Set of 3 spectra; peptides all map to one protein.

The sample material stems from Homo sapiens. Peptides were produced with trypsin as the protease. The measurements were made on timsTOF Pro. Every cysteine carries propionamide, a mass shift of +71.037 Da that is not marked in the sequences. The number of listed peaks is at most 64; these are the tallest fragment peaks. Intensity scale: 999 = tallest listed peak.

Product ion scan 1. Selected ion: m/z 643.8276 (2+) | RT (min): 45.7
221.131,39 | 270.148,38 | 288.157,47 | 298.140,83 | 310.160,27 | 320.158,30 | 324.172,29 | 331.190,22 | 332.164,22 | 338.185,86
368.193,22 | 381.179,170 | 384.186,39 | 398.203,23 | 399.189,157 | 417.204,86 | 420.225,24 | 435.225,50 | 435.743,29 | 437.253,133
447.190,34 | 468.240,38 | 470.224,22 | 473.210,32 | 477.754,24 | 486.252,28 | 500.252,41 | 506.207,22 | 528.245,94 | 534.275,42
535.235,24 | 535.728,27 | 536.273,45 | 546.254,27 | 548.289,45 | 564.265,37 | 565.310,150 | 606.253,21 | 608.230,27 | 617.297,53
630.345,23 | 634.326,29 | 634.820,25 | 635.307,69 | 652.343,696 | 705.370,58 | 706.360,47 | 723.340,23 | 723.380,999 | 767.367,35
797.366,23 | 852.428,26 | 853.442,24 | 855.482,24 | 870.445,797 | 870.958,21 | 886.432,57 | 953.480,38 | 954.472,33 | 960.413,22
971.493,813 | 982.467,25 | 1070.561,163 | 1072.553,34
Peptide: ESVTFASQVYR, probability 0.99
Ion assignments:
221.131,39 [?] | 270.148,38 [?] | 288.157,47 [a3] | 298.140,83 [b3-H2O] | 310.160,27 [?] | 320.158,30 [?] | 324.172,29 [?] | 331.190,22 [?] | 332.164,22 [?] | 338.185,86 [y2]
368.193,22 [?] | 381.179,170 [?] | 384.186,39 [?] | 398.203,23 [?] | 399.189,157 [b4-H2O] | 417.204,86 [b4] | 420.225,24 [y3-NH3] | 435.225,50 [internal SVTF] | 435.743,29 [?] | 437.253,133 [y3]
447.190,34 [?] | 468.240,38 [?] | 470.224,22 [?] | 473.210,32 [?] | 477.754,24 [?] | 486.252,28 [y8^2] | 500.252,41 [?] | 506.207,22 [?] | 528.245,94 [?] | 534.275,42 [?]
535.235,24 [?] | 535.728,27 [?] | 536.273,45 [a5] | 546.254,27 [b5-H2O] | 548.289,45 [y4-NH3] | 564.265,37 [b5] | 565.310,150 [y4] | 606.253,21 [?] | 608.230,27 [?] | 617.297,53 [b6-H2O]
630.345,23 [?] | 634.326,29 [y5-H2O] | 634.820,25 [prec-H2O^2] | 635.307,69 [b6] | 652.343,696 [y5] | 705.370,58 [y6-H2O] | 706.360,47 [y6-NH3] | 723.340,23 [?] | 723.380,999 [y6] | 767.367,35 [?]
797.366,23 [?] | 852.428,26 [y7-H2O] | 853.442,24 [?] | 855.482,24 [?] | 870.445,797 [y7] | 870.958,21 [?] | 886.432,57 [?] | 953.480,38 [y8-H2O] | 954.472,33 [y8-NH3] | 960.413,22 [?]
971.493,813 [y8] | 982.467,25 [?] | 1070.561,163 [y9] | 1072.553,34 [?]

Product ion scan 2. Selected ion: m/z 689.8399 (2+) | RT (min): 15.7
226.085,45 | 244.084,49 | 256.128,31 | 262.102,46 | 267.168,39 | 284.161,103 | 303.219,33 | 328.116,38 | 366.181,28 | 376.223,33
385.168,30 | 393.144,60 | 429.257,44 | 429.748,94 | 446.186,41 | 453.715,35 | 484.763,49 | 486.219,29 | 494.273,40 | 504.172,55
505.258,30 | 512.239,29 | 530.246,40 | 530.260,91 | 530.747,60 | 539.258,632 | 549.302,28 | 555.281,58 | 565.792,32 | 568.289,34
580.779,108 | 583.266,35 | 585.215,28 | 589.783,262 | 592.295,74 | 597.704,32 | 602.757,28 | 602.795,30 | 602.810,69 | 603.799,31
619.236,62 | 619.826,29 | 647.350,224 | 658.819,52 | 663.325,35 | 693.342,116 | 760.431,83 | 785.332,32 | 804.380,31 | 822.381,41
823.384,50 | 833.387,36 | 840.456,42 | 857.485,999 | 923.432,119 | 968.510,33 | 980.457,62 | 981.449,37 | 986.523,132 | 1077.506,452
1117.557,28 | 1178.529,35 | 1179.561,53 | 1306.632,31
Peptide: VTTPGTETSETQK, probability 0.99
Ion assignments:
226.085,45 [?] | 244.084,49 [?] | 256.128,31 [internal TPG] | 262.102,46 [?] | 267.168,39 [?] | 284.161,103 [b3-H2O] | 303.219,33 [?] | 328.116,38 [?] | 366.181,28 [?] | 376.223,33 [y3]
385.168,30 [?] | 393.144,60 [?] | 429.257,44 [?] | 429.748,94 [?] | 446.186,41 [internal SETQ] | 453.715,35 [?] | 484.763,49 [?] | 486.219,29 [internal PGTET] | 494.273,40 [?] | 504.172,55 [?]
505.258,30 [y4] | 512.239,29 [?] | 530.246,40 [y10-H2O^2] | 530.260,91 [?] | 530.747,60 [y10-NH3^2] | 539.258,632 [y10^2] | 549.302,28 [?] | 555.281,58 [?] | 565.792,32 [?] | 568.289,34 [?]
580.779,108 [y11-H2O^2] | 583.266,35 [?] | 585.215,28 [?] | 589.783,262 [y11^2] | 592.295,74 [y5] | 597.704,32 [?] | 602.757,28 [?] | 602.795,30 [?] | 602.810,69 [?] | 603.799,31 [?]
619.236,62 [?] | 619.826,29 [?] | 647.350,224 [?] | 658.819,52 [?] | 663.325,35 [?] | 693.342,116 [y6] | 760.431,83 [?] | 785.332,32 [?] | 804.380,31 [y7-H2O] | 822.381,41 [y7]
823.384,50 [?] | 833.387,36 [?] | 840.456,42 [?] | 857.485,999 [?] | 923.432,119 [y8] | 968.510,33 [?] | 980.457,62 [y9] | 981.449,37 [?] | 986.523,132 [?] | 1077.506,452 [y10]
1117.557,28 [?] | 1178.529,35 [?] | 1179.561,53 [?] | 1306.632,31 [?]

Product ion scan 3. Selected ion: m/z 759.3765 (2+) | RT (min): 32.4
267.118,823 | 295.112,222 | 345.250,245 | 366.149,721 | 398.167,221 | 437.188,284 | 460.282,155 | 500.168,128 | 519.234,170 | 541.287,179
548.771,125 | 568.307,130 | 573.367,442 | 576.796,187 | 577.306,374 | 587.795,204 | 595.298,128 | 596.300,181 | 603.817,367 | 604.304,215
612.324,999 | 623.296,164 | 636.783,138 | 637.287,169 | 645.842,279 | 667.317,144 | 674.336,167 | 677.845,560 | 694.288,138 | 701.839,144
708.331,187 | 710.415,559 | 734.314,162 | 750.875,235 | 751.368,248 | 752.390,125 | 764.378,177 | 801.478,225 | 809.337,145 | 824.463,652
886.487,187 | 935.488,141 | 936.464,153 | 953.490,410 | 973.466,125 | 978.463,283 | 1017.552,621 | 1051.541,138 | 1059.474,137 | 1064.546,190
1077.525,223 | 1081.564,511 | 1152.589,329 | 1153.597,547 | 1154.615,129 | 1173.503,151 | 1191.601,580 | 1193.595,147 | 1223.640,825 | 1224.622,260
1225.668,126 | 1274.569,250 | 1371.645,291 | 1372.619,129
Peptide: YMAAQENHIDVVK, probability 0.99
Ion assignments:
267.118,823 [a2] | 295.112,222 [b2] | 345.250,245 [y3] | 366.149,721 [b3] | 398.167,221 [?] | 437.188,284 [b4] | 460.282,155 [y4] | 500.168,128 [?] | 519.234,170 [?] | 541.287,179 [y9^2]
548.771,125 [?] | 568.307,130 [?] | 573.367,442 [y5] | 576.796,187 [?] | 577.306,374 [?] | 587.795,204 [?] | 595.298,128 [?] | 596.300,181 [?] | 603.817,367 [y11-NH3^2] | 604.304,215 [?]
612.324,999 [y11^2] | 623.296,164 [?] | 636.783,138 [b11^2] | 637.287,169 [b11^2 13C] | 645.842,279 [?] | 667.317,144 [?] | 674.336,167 [?] | 677.845,560 [y12^2] | 694.288,138 [b6] | 701.839,144 [?]
708.331,187 [?] | 710.415,559 [y6] | 734.314,162 [?] | 750.875,235 [?] | 751.368,248 [?] | 752.390,125 [?] | 764.378,177 [?] | 801.478,225 [?] | 809.337,145 [?] | 824.463,652 [y7]
886.487,187 [?] | 935.488,141 [y8-H2O] | 936.464,153 [?] | 953.490,410 [?] | 973.466,125 [?] | 978.463,283 [?] | 1017.552,621 [?] | 1051.541,138 [?] | 1059.474,137 [?] | 1064.546,190 [y9-NH3]
1077.525,223 [?] | 1081.564,511 [y9] | 1152.589,329 [y10] | 1153.597,547 [?] | 1154.615,129 [?] | 1173.503,151 [b10] | 1191.601,580 [?] | 1193.595,147 [?] | 1223.640,825 [y11] | 1224.622,260 [?]
1225.668,126 [?] | 1274.569,250 [?] | 1371.645,291 [b12] | 1372.619,129 [?]

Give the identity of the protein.
Ankyrin-2 (ANK2, Q01484).